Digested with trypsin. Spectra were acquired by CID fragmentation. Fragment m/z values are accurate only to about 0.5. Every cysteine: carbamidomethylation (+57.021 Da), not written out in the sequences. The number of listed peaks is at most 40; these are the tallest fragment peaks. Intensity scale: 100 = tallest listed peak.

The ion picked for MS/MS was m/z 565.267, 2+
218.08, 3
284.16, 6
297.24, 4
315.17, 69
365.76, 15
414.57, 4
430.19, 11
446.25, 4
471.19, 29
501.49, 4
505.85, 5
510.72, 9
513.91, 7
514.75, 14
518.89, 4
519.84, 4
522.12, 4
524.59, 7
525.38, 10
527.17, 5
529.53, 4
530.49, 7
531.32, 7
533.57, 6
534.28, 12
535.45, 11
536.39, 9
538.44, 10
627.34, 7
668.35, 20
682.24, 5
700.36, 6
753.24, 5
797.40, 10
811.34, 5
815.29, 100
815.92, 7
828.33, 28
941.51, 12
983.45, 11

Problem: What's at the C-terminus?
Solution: The residue is lysine (K).

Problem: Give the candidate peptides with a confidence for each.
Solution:
  TSLCTHDPAK, 0.99

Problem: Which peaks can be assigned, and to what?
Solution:
815.29: b7
315.17: y3
471.19: y8^2
828.33: y7
668.35: y6
514.75: y9^2
941.51: y8
430.19: y4
983.45: b9
797.40: b7-H2O
700.36: b6
682.24: b6-H2O
811.34: y7-NH3
297.24: y3-H2O
414.57: y7^2
218.08: y2

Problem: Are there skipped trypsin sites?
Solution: No missed sites.